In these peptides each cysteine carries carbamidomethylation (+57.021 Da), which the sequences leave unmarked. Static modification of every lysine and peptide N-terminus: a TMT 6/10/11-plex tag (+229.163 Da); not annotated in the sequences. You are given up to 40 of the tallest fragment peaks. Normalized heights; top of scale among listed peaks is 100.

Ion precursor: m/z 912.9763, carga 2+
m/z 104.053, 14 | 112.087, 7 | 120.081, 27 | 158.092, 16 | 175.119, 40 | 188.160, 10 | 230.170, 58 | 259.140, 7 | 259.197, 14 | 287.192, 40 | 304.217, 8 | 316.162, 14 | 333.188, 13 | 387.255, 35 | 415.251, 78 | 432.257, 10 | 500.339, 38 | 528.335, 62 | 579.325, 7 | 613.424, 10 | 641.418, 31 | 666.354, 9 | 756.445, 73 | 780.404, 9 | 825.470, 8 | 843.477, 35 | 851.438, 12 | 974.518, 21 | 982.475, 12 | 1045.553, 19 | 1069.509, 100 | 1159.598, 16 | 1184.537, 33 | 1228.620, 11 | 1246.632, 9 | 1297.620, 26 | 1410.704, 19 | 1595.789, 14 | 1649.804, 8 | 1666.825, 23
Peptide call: GQLIDSMANSFVGTR - near certain
Monoisotopic mass: 1823.9403 Da
Mass error: -1.2 ppm
Intensity explained: 94%
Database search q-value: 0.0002
Neutral mass: 1823.938 Da
Peptide ends: one end was not made by the enzyme
Order not fixed by the main ion series: G13-T14
Assignments:
175.119 → y1+ +R
333.188 → y3+ +GT
432.257 → y4+ +V
579.325 → y5+ +F
666.354 → y6+ +S
780.404 → y7+ +N
851.438 → y8+ +A
982.475 → y9+ +M
1069.509 → y10+ +S
1184.537 → y11+ +D
1297.620 → y12+ +I
1410.704 → y13+ +L
287.192 → b1+ +G
415.251 → b2+ +Q
528.335 → b3+ +L
641.418 → b4+ +I
756.445 → b5+ +D
843.477 → b6+ +S
974.518 → b7+ +M
1045.553 → b8+ +A
1159.598 → b9+ +N
1246.632 → b10+ +S
158.092 → y1-NH3+
259.140 → y2-NH3+
316.162 → y3-NH3+
825.470 → b6-H2O+
1228.620 → b10-H2O+
259.197 → a1+
387.255 → a2+
500.339 → a3+
613.424 → a4+
104.053 → imm(M)
112.087 → imm(R-NH3)
120.081 → imm(F)
230.170 → intact tag

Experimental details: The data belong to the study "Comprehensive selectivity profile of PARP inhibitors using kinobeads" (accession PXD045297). The sample analysed here came from Homo sapiens. Conditions of this sample: material: lysate mix of HEK293, K-562, HepG2 cells and placenta; method: kinobeads pull-down, TMT labelled. Enzymatic digestion was performed using trypsin.